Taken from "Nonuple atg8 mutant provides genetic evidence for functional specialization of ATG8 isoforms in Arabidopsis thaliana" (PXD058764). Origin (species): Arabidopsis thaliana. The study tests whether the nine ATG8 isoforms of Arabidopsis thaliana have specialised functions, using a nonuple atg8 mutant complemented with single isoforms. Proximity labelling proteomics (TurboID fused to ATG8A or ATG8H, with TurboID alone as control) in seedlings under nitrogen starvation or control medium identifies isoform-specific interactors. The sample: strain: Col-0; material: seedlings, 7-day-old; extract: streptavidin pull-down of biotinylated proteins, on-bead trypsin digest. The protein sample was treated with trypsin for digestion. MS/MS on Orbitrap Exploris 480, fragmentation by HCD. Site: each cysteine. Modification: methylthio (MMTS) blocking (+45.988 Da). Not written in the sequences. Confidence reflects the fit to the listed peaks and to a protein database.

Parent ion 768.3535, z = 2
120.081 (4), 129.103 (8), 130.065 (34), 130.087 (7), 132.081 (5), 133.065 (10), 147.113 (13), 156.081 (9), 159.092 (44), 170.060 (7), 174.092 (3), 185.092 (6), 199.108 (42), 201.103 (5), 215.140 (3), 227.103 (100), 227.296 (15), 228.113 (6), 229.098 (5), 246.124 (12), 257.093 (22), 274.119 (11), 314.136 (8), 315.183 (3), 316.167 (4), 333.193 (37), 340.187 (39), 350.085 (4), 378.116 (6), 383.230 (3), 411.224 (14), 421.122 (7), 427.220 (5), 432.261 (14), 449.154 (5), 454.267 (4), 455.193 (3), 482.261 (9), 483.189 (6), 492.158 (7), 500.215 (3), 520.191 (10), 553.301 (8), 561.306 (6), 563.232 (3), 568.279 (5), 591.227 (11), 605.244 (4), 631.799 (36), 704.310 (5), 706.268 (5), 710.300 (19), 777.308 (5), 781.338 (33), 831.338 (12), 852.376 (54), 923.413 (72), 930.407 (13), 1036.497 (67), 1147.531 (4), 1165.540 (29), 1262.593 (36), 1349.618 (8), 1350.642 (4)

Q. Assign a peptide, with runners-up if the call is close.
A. WSPELAAACEVWK - 99%

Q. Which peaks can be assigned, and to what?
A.
129.103  y1-18
130.087  y1-17
147.113  y1
159.092  Imm-W
185.092  SP internal
199.108  PE-28 internal
227.103  PE internal
246.124  a2
274.119  b2
314.136  SPE internal
315.183  y2-18
316.167  y2-17
333.193  y2
340.187  PEL internal
350.085  ACE internal
378.116  CEV internal
411.224  PELA internal
421.122  AACE internal
427.220  SPEL internal
432.261  y3
449.154  ACEV internal
482.261  PELAA internal
500.215  b4
553.301  PELAAA internal
561.306  y4
631.799  y11(2+)
710.300  y5
781.338  y6
852.376  y7
923.413  y8
1036.497  y9
1147.531  y10-18
1165.540  y10
1262.593  y11
1349.618  y12

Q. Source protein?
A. Ribulose bisphosphate carboxylase large chain (rbcL, O03042), residues 451 to 463.